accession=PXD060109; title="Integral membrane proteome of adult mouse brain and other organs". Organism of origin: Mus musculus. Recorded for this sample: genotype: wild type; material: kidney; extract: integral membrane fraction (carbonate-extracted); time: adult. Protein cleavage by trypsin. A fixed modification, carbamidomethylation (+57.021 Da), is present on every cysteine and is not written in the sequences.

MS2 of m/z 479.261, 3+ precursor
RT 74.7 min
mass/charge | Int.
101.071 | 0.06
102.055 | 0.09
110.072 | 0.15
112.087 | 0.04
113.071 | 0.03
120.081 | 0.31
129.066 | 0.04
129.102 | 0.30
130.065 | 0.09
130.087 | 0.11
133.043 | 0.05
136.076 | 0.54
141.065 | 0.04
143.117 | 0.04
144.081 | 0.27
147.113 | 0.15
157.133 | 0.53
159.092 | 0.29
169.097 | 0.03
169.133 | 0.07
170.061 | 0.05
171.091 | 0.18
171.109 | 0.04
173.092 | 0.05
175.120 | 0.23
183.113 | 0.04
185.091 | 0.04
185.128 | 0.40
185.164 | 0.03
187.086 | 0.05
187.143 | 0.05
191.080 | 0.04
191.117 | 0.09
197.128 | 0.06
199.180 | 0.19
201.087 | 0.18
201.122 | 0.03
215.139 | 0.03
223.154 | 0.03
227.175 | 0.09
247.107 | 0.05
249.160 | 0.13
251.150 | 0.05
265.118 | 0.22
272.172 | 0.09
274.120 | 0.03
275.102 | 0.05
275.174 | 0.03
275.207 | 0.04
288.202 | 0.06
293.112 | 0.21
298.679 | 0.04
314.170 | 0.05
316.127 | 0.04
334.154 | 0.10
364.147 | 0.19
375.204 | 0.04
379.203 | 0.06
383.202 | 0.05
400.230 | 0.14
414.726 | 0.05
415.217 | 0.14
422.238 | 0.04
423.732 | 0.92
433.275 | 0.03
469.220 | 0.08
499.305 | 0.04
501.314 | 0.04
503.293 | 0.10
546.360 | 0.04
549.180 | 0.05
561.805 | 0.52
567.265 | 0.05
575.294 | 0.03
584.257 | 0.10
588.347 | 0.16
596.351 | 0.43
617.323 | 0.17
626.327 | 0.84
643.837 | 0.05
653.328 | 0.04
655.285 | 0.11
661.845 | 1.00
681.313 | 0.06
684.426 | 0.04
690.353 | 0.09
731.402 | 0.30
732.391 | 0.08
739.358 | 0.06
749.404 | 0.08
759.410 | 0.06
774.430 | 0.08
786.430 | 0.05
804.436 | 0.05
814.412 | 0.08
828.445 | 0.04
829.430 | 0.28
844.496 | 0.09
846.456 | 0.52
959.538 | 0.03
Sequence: IAEYLPSYARPR, near certain, 99%
Mods: none | Elemental formula: C66H102N18O18 | Theoretical neutral mass: 1434.7619 Da | Species: Mus musculus | Cleavage: one end was not made by the enzyme
Ion assignments: 102.055 (Imm-E) | 112.087 (Imm-R-NH3) | 136.076 (Imm-Y) | 157.133 (a2) | 173.092 (int. AE-CO) | 175.120 (y1) | 185.091 (int. PS) | 185.128 (b2) | 201.087 (int. AE) | 265.118 (int. EY-CO) | 272.172 (y2) | 275.102 (int. EY-H2O) | 293.112 (int. EY) | 314.170 (b3) | 364.147 (int. AEY) | 375.204 (y6 2+) | 414.726 (y7-H2O 2+) | 415.217 (y7-NH3 2+) | 423.732 (y7 2+) | 499.305 (y4) | 561.805 (y9 2+) | 575.294 (int. PSYAR) | 617.323 (y10-H2O 2+) | 626.327 (y10 2+) | 653.328 (y11-NH3 2+) | 661.845 (y11 2+) | 749.404 (y6) | 828.445 (y7-H2O) | 829.430 (y7-NH3) | 846.456 (y7) | 959.538 (y8)